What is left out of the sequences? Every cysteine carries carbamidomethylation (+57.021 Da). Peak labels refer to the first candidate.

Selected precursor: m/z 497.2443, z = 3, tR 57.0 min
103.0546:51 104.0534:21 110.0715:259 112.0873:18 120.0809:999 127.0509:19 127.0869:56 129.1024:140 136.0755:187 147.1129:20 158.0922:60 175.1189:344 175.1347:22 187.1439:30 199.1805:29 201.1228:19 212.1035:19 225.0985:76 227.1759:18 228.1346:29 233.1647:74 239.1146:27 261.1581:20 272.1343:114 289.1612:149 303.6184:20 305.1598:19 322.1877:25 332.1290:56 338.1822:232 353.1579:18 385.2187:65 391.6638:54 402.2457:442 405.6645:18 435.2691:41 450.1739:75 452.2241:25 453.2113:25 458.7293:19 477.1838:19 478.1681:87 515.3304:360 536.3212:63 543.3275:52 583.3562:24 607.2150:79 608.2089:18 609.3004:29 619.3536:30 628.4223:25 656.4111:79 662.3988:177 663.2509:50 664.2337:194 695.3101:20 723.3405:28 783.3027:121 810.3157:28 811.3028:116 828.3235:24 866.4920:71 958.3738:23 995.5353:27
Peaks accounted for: [(175.1189, "y1"), (289.1612, "y2"), (402.2457, "y3"), (515.3304, "y4"), (662.3988, "y5"), (866.4920, "y7"), (995.5353, "y8"), (828.3235, "b7"), (158.0922, "y1-NH3"), (272.1343, "y2-NH3"), (385.2187, "y3-NH3"), (225.0985, "b2-H2O"), (477.1838, "b4-H2O"), (478.1681, "b4-NH3"), (607.2150, "b5-NH3"), (303.6184, "b5-H2O^2"), (663.2509, "b6-H2O"), (664.2337, "b6-NH3"), (332.1290, "b6-H2O^2"), (810.3157, "b7-H2O"), (811.3028, "b7-NH3"), (405.6645, "b7-H2O^2"), (958.3738, "b8-NH3"), (199.1805, "internal LI-CO"), (227.1759, "internal LI"), (228.1346, "internal IN"), (233.1647, "internal FL-CO"), (261.1581, "internal FL"), (110.0715, "immonium H"), (112.0873, "immonium R-NH3"), (120.0809, "immonium F")]
Ranked matches:
  QNDHEGFFLINR | 99%
Modifications: none
Theoretical neutral mass: 1488.7110 Da
Error: +0.1 ppm
Matched intensity: 71%
Backbone bonds with an ion: 7 of 11
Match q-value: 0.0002
Organism: Dreissena polymorpha
Residues the ladder does not order: Q1-H4, G6-F7

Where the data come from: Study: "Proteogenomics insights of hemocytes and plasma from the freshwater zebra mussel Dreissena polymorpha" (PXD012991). Species sampled: Dreissena polymorpha. The peptides come from proteins digested with trypsin. For these measurements the instrument was Q Exactive.